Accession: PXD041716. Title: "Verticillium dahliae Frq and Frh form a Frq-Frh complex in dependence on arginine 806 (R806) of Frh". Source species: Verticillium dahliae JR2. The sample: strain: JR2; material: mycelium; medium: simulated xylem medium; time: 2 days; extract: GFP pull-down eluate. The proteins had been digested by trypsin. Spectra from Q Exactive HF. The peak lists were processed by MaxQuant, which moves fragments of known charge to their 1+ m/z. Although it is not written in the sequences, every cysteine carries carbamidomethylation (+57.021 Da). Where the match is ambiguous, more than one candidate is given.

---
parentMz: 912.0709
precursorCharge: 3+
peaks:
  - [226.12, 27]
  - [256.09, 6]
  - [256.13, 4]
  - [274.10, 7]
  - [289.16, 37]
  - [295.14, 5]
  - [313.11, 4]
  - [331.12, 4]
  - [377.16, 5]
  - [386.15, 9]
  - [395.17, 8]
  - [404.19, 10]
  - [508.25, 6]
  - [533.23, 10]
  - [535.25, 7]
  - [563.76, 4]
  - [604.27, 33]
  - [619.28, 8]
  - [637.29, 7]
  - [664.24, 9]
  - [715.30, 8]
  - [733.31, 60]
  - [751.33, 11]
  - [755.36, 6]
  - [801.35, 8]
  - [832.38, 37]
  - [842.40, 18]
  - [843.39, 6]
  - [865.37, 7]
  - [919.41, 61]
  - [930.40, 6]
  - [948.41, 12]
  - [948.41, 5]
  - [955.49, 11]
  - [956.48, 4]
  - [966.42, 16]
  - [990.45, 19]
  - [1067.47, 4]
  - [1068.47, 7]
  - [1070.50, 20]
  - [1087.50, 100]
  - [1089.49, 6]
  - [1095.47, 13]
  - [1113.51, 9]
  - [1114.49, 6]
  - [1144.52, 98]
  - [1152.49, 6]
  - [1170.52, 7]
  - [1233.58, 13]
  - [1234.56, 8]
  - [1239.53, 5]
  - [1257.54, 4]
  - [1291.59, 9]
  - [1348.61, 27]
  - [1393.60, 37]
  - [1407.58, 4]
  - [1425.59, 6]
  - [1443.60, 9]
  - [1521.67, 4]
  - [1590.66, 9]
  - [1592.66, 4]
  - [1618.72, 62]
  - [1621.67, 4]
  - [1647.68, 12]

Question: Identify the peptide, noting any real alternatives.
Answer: EQHLENNTFGSEGFGPASVEAEDGGR
Posterior probability: 99%

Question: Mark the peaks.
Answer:
1087.50,y11
1144.52,y12
919.41,y9
733.31,y7
289.16,y3
832.38,y8
604.27,y6
226.12,int GPA
1348.61,y14
990.45,y10
966.42,b8
1095.47,b9-H2O
1647.68,b15
751.33,b6
404.19,y4
533.23,y5
1113.51,b9
1443.60,b13
1590.66,b14
1291.59,y13
715.30,y7-H2O
395.17,b3
619.28,b5-H2O
1170.52,b10
637.29,b5
865.37,b7
274.10,int GSE
535.25,y11-H2O^2
1152.49,b10-H2O
1425.59,b13-H2O
508.25,b4
256.09,int GSE-H2O
1239.53,b11-H2O
948.41,b8-H2O
377.16,b3-H2O
256.13,int PAS
331.12,int GSEG
1257.54,b11
563.76,y12-H2O^2

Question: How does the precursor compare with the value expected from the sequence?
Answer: Calculated m/z 912.0707 implies an error of +0.2 ppm.